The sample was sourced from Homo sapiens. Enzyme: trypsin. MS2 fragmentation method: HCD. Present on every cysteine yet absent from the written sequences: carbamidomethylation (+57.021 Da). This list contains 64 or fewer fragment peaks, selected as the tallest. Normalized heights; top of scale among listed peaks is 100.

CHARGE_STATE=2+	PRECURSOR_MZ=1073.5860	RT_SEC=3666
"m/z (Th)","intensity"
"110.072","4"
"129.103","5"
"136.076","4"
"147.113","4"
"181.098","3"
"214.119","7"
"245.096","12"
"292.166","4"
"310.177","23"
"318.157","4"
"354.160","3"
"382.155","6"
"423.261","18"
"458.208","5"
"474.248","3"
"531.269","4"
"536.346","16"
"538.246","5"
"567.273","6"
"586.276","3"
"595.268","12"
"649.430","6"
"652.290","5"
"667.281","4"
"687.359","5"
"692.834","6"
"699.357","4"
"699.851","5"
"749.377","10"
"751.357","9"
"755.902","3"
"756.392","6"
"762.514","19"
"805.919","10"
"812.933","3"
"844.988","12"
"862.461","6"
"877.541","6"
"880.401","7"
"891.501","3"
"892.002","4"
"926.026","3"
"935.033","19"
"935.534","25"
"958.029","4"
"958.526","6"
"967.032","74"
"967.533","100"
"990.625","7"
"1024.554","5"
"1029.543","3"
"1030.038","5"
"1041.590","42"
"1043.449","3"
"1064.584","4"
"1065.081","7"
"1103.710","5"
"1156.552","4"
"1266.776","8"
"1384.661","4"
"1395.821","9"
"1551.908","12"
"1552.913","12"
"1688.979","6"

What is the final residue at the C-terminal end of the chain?
K, lysine.

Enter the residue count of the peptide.
Length: 18 residues.

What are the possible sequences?
VNPM[Oxidation]HGVEYILDLLLLYK - 99%

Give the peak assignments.
y16^2 13C 967.533
y16^2 967.032
parent-CH4SO^2 1041.590
y16-CH4SO^2 13C 935.534
y2 310.177
y6 762.514
y16-CH4SO^2 935.033
y3 423.261
y4 536.346
y14^2 844.988
y13 13C 1552.913
int. PM[Oxidation] 245.096
y13 1551.908
b5 595.268
b13^2 749.377
b14^2 805.919
y11 1395.821
b7 751.357
y10 1266.776
y8 990.625
parent-NH3^2 1065.081
b2 214.119
b8 880.401
b12^2 692.834
int. PM[Oxidation]H 382.155
y7 877.541
a5 567.273
b15^2 862.461
y5 649.430
y16-NH3^2 958.526
y14 1688.979
int. PM[Oxidation]HGV 538.246
y1-H2O 129.103
b4 458.208
y9 1103.710
b6 652.290
b7-CH4SO 687.359
b5-CH4SO 531.269
y1 147.113
b12 1384.661
H immonium 110.072
Y immonium 136.076
b10 1156.552
y2-H2O 292.166
parent-H2O^2 1064.584
y16-H2O^2 958.029

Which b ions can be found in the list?
b2, b4, b5, b6, b7, b8, b10, b12, b13, b14 and b15.